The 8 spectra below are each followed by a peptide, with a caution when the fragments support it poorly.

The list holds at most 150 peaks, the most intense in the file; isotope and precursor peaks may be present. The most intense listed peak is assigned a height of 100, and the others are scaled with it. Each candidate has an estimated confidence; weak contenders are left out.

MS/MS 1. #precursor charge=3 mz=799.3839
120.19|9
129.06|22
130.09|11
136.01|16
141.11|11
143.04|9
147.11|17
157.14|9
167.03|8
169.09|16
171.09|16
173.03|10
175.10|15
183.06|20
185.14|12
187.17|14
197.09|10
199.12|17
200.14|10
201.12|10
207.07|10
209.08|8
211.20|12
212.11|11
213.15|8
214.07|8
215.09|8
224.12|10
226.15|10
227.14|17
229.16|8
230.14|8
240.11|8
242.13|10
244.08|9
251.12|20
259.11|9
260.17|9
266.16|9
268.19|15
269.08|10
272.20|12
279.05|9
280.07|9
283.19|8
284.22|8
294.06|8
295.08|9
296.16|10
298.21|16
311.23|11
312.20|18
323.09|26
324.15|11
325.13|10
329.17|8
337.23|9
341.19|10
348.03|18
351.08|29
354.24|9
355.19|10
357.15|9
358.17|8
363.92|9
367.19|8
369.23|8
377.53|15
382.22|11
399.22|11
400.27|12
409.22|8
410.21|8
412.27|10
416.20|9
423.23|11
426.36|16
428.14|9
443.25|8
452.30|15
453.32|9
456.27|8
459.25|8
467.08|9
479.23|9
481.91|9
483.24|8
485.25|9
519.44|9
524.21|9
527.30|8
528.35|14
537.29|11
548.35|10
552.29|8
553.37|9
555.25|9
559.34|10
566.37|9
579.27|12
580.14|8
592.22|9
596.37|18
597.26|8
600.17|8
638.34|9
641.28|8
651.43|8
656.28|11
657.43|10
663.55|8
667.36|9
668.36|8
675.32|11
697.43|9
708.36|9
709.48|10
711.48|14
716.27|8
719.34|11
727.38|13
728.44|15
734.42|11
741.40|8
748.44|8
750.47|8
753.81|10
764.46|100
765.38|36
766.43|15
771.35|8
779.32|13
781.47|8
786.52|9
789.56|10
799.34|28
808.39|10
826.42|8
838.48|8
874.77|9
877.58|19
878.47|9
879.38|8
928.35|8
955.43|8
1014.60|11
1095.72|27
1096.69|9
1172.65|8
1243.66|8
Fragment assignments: {"764.46": "y8", "765.38": "y8 isotope", "877.58": "y9", "596.37": "y6", "268.19": "b3-H3PO4", "175.10": "y1", "1014.60": "y10", "399.22": "b4-H3PO4", "656.28": "b6-H3PO4 or b12²⁺", "878.47": "y9 isotope", "786.52": "y16²⁺", "428.14": "y4", "667.36": "y7", "826.42": "b8-H3PO4", "1172.65": "y12", "597.26": "y6 isotope", "1243.66": "y13"}
Ranking:
* S[Phospho]PTMEQAVQTASAHLPAPAPVGR (40%)
* SPT[Phospho]MEQAVQTASAHLPAPAPVGR (25%)
* SPTMEQAVQTAS[Phospho]AHLPAPAPVGR (25%)
* SPTMEQAVQT[Phospho]ASAHLPAPAPVGR (5%)

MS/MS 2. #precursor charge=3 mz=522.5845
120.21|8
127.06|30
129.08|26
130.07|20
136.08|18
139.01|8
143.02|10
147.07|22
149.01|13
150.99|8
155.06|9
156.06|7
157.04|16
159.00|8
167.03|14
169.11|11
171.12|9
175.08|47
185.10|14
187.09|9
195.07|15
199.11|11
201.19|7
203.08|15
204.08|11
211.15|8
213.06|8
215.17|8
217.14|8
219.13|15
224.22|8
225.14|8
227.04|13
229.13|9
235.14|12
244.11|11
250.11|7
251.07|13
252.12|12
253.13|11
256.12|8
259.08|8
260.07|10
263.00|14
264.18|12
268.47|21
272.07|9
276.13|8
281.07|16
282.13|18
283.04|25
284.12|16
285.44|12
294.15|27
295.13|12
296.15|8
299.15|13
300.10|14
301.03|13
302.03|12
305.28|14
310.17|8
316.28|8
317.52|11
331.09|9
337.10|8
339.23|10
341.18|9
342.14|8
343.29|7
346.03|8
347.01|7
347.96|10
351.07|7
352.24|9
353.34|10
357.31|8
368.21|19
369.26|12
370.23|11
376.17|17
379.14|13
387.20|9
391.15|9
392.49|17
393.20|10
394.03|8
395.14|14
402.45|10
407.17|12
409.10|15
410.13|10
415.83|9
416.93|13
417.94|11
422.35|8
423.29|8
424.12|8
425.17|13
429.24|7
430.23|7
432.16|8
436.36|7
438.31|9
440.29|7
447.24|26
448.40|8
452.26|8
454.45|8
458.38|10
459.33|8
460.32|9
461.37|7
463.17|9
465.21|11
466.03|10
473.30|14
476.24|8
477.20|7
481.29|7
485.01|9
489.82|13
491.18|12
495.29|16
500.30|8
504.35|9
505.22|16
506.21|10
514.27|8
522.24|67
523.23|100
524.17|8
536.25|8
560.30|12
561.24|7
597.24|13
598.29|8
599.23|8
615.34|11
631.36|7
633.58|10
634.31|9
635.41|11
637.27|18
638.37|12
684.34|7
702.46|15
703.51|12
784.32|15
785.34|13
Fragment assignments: {"175.08": "a2", "447.24": "y5", "129.08": "y1-H2O", "147.07": "y1", "376.17": "y4", "203.08": "b2", "702.46": "y8", "300.10": "b3", "305.28": "y3", "560.30": "y6 or b11²⁺", "387.20": "b4", "448.40": "y5 isotope"}
Ranking:
* AMPSNS[Phospho]PVAALAATGK (95%)

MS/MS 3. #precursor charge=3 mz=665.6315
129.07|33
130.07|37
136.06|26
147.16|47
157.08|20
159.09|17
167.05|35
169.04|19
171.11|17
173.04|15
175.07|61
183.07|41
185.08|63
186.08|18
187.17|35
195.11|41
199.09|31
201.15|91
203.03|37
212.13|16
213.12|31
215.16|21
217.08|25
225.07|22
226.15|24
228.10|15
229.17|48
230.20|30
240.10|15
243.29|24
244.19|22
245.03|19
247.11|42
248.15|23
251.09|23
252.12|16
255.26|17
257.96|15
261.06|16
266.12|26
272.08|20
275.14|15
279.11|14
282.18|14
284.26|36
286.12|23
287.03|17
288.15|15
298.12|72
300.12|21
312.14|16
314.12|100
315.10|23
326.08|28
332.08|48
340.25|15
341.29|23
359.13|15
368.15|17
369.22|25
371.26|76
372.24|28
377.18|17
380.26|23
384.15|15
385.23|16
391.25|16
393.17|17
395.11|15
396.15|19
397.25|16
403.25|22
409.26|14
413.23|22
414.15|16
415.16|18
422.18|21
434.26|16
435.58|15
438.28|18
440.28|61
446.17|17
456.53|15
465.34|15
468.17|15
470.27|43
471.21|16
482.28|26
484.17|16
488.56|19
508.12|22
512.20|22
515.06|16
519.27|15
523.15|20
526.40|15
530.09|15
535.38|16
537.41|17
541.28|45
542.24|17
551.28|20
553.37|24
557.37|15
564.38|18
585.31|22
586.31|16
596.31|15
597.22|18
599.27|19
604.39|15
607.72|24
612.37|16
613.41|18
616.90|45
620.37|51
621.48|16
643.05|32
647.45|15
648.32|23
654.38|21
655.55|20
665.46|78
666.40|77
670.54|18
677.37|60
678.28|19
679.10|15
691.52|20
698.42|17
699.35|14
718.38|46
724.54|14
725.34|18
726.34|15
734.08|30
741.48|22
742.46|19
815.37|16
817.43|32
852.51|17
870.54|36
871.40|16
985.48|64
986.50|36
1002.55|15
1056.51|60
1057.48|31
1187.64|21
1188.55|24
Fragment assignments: {"314.12": "b3-H2O", "371.26": "y3", "985.48": "y9", "185.08": "b2-H2O", "175.07": "a2", "1056.51": "y10", "332.08": "b3", "147.16": "y1", "541.28": "y5", "470.27": "y4", "203.03": "b2", "284.26": "y2", "870.54": "y8", "986.50": "y9 isotope", "129.07": "y1-H2O", "643.05": "y12²⁺", "1057.48": "y10 isotope", "266.12": "y2-H2O", "741.48": "y7", "1187.64": "y11", "654.38": "y6", "542.24": "y5 isotope", "871.40": "y8 isotope", "471.21": "y4 isotope"}
Ranking:
* DSEVLS[Phospho]PMADESLAVSHK (99%)

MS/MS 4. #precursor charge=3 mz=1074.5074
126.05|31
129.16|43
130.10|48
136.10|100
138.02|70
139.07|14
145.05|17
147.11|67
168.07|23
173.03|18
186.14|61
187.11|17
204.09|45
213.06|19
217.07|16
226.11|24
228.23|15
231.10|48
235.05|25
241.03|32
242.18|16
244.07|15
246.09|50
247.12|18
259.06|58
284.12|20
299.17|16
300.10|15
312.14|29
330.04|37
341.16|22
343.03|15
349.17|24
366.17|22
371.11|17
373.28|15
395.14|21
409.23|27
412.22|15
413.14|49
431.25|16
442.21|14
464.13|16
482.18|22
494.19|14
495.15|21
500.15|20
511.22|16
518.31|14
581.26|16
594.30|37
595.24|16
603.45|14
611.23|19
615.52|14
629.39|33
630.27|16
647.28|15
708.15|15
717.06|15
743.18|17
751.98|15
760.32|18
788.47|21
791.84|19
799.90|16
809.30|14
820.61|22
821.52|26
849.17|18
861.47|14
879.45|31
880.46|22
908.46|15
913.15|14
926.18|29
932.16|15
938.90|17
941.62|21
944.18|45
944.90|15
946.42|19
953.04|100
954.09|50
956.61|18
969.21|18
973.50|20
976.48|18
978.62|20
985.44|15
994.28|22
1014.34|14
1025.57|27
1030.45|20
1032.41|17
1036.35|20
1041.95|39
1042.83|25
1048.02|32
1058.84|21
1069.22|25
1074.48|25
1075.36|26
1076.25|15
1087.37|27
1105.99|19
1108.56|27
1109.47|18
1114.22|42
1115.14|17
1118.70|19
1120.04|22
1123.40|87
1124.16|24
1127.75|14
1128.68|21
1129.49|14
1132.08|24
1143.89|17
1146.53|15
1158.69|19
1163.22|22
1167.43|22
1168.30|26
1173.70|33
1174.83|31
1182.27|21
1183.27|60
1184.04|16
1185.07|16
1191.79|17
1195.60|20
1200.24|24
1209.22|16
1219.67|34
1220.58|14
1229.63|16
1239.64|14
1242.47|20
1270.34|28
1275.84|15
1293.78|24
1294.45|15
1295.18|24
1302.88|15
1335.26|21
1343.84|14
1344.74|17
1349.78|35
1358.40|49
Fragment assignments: {"953.04": "b19-H3PO4²⁺", "136.10": "imm. Y", "1123.40": "b22-H3PO4²⁺", "147.11": "y1", "1183.27": "y22²⁺", "259.06": "b2", "246.09": "y2", "413.14": "b4-H2O", "1358.40": "b27-H3PO4²⁺", "231.10": "a2", "129.16": "y1-H2O", "1114.22": "b11 or b21²⁺", "1041.95": "p-H3PO4³⁺", "330.04": "b3", "594.30": "y5", "1219.67": "y11", "241.03": "b2-H2O", "879.45": "y8", "409.23": "y3", "821.52": "y15²⁺ or y23³⁺", "880.46": "y8 isotope", "500.15": "b5-H2O", "1158.69": "b23-H3PO4²⁺", "760.32": "b7", "976.48": "y18²⁺ or y9-H2O", "1209.22": "b24-H3PO4²⁺", "431.25": "b4", "595.24": "y5 isotope", "985.44": "b10", "647.28": "b6", "1220.58": "y11 isotope", "518.31": "b5"}
Ranking:
* EEATSELPGAERPGRPASS[Phospho]PQDATIGQYVK (75%)
* EEATSELPGAERPGRPAS[Phospho]SPQDATIGQYVK (20%)

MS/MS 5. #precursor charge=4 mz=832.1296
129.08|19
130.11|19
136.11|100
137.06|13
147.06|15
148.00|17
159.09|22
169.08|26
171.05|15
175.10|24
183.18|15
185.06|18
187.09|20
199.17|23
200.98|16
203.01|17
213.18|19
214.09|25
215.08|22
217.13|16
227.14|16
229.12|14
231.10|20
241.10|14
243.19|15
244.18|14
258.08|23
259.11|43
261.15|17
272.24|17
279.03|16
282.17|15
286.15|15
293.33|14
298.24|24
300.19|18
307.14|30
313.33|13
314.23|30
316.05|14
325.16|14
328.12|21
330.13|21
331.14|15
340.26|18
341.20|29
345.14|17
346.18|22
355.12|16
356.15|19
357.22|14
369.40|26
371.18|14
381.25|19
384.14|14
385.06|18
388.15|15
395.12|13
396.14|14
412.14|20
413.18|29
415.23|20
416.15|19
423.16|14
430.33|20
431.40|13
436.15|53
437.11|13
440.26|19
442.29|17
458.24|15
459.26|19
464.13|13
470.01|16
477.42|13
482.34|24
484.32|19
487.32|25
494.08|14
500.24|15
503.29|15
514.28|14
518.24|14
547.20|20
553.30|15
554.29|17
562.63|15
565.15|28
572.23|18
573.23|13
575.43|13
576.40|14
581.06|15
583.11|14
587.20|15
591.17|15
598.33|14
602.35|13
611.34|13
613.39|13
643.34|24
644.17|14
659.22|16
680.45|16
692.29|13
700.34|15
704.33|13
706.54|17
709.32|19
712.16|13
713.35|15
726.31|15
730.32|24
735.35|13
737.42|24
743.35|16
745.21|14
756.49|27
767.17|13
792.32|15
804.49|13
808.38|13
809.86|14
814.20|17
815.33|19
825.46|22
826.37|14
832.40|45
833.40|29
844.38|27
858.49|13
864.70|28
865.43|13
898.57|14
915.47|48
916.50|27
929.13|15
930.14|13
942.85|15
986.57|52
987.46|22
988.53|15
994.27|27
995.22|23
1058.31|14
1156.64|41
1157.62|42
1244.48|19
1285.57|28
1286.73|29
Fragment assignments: {"986.57": "y9", "915.47": "y8", "259.11": "a3", "1156.64": "y11", "864.70": "y16²⁺", "1285.57": "y12", "844.38": "y7", "916.50": "y8 isotope", "487.32": "y4", "730.32": "y6", "159.09": "b2", "987.46": "y9 isotope", "129.08": "y1-H2O", "217.13": "y2-NH3", "147.06": "y1", "713.35": "y6-NH3", "929.13": "y17²⁺", "602.35": "y5"}
Ranking:
* ASQEPFS[Phospho]PAEDVMETDLLEGLAANQDRPSK (98%)

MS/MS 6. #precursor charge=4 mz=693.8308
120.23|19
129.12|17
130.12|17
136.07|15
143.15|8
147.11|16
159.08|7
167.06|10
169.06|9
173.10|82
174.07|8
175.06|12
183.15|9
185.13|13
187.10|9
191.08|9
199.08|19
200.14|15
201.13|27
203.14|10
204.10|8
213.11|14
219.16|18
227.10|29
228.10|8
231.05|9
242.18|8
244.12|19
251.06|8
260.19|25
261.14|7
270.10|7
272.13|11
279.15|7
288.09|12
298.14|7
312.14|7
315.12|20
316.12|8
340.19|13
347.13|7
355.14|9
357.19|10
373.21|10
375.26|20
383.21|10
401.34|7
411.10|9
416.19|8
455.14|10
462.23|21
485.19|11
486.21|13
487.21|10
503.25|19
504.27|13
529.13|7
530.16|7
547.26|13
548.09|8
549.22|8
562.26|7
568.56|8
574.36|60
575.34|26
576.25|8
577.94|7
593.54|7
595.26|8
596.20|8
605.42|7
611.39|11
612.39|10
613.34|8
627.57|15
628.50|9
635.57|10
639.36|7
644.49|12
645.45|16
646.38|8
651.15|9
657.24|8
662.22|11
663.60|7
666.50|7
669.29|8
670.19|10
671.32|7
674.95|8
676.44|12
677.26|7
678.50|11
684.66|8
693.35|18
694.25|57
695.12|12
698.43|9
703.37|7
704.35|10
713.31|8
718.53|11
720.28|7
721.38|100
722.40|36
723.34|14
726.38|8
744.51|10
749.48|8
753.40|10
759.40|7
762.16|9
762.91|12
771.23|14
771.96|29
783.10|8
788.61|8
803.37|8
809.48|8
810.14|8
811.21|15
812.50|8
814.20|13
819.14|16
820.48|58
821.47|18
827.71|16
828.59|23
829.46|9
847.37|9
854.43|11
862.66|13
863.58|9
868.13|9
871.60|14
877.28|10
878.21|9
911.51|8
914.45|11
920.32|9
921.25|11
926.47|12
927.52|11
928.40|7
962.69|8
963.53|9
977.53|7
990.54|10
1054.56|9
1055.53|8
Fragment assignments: {"721.38": "y6", "173.10": "a2", "574.36": "y5", "820.48": "y7", "722.40": "y6 isotope", "201.13": "b2", "575.34": "y5 isotope", "260.19": "y2", "375.26": "y3", "503.25": "y4", "821.47": "y7 isotope", "130.12": "y1-NH3", "129.12": "y1-H2O", "147.11": "y1", "926.47": "b8", "357.19": "y3-H2O", "990.54": "y9", "183.15": "b2-H2O", "1054.56": "b9", "242.18": "y2-H2O", "270.10": "a3", "298.14": "b3", "977.53": "b18-H3PO4²⁺", "663.60": "b12-H3PO4²⁺"}
Ranking:
* SLPELDRDKSDS[Phospho]ETEGLVFAQDLK (40%)
* SLPELDRDKS[Phospho]DSETEGLVFAQDLK (30%)
* SLPELDRDKSDSET[Phospho]EGLVFAQDLK (25%)

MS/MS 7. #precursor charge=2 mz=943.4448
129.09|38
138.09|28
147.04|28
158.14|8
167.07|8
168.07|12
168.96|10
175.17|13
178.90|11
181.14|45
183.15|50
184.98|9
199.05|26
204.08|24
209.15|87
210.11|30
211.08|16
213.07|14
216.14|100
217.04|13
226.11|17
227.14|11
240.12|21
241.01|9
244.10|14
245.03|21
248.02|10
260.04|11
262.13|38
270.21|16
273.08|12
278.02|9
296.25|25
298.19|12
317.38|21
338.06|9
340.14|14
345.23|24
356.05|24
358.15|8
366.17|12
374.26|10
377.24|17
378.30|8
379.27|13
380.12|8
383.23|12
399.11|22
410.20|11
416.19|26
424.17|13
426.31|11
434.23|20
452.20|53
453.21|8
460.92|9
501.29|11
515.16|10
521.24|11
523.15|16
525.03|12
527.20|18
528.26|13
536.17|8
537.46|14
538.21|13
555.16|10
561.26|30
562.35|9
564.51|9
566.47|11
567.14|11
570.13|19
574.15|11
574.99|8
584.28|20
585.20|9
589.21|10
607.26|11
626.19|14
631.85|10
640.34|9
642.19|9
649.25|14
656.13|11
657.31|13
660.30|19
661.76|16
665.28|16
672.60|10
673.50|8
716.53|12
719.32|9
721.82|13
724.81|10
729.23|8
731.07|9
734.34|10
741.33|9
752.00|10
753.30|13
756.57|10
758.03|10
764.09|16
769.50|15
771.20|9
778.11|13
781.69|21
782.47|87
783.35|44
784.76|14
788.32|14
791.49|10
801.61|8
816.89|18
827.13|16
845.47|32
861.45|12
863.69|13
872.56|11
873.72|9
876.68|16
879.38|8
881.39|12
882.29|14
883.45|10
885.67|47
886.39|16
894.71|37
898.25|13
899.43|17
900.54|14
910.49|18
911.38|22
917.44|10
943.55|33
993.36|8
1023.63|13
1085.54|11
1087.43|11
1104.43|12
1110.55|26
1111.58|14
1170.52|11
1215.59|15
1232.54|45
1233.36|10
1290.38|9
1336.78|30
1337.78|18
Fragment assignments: {"209.15": "b2", "782.47": "y8", "452.20": "b5-H3PO4", "181.14": "a2", "783.35": "y8 isotope", "262.13": "y2", "894.71": "p-H3PO4²⁺", "1336.78": "y13", "1110.55": "y11", "416.19": "y4", "296.25": "b3", "584.28": "y6", "1337.78": "y13 isotope", "910.49": "y9", "1111.58": "y11 isotope", "1023.63": "y10", "175.17": "y1", "383.23": "b4", "1104.43": "b10", "585.20": "y6 isotope", "453.21": "b5-H3PO4 isotope"}
Ranking:
* HASSS[Phospho]PESLKPTPAPGSR (90%)
* HASS[Phospho]SPESLKPTPAPGSR (5%)

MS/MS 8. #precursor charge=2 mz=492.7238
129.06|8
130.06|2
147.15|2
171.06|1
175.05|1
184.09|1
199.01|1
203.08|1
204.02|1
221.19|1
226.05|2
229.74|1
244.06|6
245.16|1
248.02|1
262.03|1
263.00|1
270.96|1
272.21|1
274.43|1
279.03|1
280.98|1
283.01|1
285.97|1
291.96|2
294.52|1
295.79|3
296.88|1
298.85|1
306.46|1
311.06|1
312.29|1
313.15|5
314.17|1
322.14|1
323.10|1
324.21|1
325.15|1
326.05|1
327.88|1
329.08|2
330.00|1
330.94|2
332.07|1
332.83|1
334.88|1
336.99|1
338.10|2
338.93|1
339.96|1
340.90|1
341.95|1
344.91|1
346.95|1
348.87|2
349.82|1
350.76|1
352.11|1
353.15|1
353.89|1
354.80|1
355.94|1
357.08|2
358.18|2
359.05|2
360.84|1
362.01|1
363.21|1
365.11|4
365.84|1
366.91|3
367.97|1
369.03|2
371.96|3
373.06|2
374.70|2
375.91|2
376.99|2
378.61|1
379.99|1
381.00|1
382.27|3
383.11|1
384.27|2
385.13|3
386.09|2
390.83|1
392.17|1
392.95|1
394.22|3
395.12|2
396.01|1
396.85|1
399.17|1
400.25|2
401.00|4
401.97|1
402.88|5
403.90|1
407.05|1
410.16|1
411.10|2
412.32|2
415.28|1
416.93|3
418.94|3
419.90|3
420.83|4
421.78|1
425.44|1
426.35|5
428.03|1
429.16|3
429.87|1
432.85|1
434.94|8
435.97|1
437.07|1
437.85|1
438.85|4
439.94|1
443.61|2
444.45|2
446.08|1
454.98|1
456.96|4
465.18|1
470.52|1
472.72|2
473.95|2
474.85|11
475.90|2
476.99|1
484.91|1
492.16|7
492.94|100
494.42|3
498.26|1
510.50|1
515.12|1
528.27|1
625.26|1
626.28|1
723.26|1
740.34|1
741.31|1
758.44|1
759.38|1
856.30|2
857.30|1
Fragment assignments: {"129.06": "y1-H2O", "429.16": "y7²⁺", "147.15": "y1", "359.05": "b3", "400.25": "y4-H3PO4", "856.30": "y7", "626.28": "y5", "758.44": "y7-H3PO4", "740.34": "b7-H3PO4", "498.26": "y4", "857.30": "y7 isotope", "528.27": "y5-H3PO4"}
Ranking:
* KDDKS[Phospho]SPK (45%)
* KPS[Phospho]SKDDK (20%)
* KPSS[Phospho]KDDK (10%)

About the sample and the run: This one is from Mus musculus. Source instrument: Orbitrap Fusion Lumos. Low-resolution MS/MS; allow 0.5 m/z on fragment masses.